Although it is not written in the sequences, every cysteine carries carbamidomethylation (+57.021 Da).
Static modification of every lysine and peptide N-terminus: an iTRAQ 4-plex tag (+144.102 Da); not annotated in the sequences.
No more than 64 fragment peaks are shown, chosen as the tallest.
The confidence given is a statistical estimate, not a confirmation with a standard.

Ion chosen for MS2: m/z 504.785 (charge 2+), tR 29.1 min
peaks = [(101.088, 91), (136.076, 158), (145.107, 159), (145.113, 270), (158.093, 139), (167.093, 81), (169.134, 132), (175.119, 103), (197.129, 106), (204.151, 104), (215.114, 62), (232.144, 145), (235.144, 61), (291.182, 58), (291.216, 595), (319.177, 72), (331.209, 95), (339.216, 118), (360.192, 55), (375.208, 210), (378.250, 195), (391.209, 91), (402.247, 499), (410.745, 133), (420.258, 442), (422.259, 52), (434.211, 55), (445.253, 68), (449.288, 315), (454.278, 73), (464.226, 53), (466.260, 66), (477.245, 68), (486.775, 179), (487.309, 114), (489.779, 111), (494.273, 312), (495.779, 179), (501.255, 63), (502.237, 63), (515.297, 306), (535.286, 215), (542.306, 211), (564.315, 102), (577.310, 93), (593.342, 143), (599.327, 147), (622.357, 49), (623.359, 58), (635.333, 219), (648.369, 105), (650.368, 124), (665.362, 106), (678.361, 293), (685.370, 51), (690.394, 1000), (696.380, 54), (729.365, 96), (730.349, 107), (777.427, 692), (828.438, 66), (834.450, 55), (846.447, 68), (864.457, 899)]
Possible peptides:
- SSPVYVGR, 99%
PTMs: only the fixed ones
Elemental formula: C42[13C]3H73N12[15N]O13
Cleavages seen: 7 of 7
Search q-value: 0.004
Organism: Homo sapiens
Measured neutral mass: 1007.555 Da
Residues whose order the peaks leave open: none
Matched peaks:
imm(Y) 136.08
y1-NH3 158.09
y1 175.12
y2-NH3 215.11
b1 232.14
a2 291.18
b2 319.18
y3 331.21
int PVY 360.19
y4-NH3 477.25
y4 494.27
p-H2O++ 495.78
b4 515.30
y5 593.34
a5 650.37
b5 678.36
y6 690.39
b6 777.43
b7 834.45

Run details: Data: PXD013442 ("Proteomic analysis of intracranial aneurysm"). The specimen is from Homo sapiens. The sample: material: brain vessel tissue; groups in itraq mix: control and three intracranial aneurysm subgroups (pooled). Protein cleavage by trypsin. Peptides were fragmented with HCD and the spectra were recorded on LTQ Orbitrap.